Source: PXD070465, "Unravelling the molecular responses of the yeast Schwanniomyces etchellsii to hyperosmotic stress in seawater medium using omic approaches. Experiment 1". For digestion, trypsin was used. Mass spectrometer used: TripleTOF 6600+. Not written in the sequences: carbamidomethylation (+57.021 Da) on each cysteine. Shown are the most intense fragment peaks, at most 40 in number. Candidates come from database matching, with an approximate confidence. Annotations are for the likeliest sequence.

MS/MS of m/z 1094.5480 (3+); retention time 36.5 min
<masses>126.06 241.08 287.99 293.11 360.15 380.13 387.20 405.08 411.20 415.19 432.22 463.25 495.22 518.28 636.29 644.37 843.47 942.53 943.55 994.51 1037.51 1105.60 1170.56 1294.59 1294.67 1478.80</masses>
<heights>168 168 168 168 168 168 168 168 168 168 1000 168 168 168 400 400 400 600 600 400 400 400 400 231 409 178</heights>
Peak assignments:
432.22 y3 +QER
644.37 y5 +LV
843.47 y7 +AQ
942.53 y8 +V
1105.60 y9 +Y
994.51 y17(2+)
1170.56 b21(2+)
415.19 y3-NH3
Likeliest peptide: LSVFAGPHLDQEPPSELTEEYVAQLVQER
How sure: toss-up, 60%
Runners-up: nothing close
Precursor neutral mass: 3280.622 Da